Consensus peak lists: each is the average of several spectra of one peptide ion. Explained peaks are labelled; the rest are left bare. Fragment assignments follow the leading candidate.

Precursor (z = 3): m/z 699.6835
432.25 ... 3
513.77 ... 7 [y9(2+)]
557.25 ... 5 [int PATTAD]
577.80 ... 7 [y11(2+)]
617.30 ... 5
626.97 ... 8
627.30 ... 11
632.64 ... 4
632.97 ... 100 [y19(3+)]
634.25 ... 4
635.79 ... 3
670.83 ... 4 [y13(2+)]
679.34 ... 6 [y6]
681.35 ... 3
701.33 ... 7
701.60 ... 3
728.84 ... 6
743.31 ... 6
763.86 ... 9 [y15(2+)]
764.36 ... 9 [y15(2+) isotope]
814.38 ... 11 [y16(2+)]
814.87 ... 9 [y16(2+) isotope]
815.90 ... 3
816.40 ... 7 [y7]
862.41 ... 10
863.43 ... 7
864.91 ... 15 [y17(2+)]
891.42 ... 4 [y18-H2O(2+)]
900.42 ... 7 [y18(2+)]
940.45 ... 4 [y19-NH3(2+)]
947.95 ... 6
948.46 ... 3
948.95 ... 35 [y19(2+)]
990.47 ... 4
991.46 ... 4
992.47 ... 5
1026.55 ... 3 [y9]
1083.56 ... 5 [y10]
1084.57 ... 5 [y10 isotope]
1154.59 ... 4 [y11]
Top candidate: TVPATTADADAGPLHNAFTAR, probability 99%
Formula: C90H141N27O31
Matched intensity: 71%
Order taken from the database: T1-V2, A7-D8, A9-D10, P13-L14, N16-R21

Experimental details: The specimen is from Zea mays. Fragmentation was carried out by CID.